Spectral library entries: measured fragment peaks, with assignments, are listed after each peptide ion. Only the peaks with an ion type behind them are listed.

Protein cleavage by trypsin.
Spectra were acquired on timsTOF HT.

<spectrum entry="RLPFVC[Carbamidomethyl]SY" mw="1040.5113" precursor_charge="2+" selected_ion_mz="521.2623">
<masses>269.113 270.191 72.079 613.391 514.317</masses>
<heights>1000 335 239 225 181</heights>
<annotation>"y2" "b2" "imm. V" "b5" "b4"</annotation>
</spectrum>
How sure: very strong

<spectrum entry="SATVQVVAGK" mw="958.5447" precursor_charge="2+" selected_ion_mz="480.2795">
<masses>204.134 275.170 374.235 242.112 260.126 341.179 601.369 84.045 473.311</masses>
<heights>1000 987 873 717 675 556 360 243 228</heights>
<annotation>"y2" "y3" "y4" "b3-18" "b3" "b4-18" "y6" "imm. Q-17" "y5"</annotation>
</spectrum>
How sure: very strong

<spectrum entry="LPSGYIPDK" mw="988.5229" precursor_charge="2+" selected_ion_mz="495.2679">
<masses>359.192 211.143 308.122 692.356 70.064 262.138</masses>
<heights>1000 527 347 115 95 92</heights>
<annotation>"y3" "b2" "int(SGY)" "y6" "imm. P" "y2"</annotation>
</spectrum>
How sure: very strong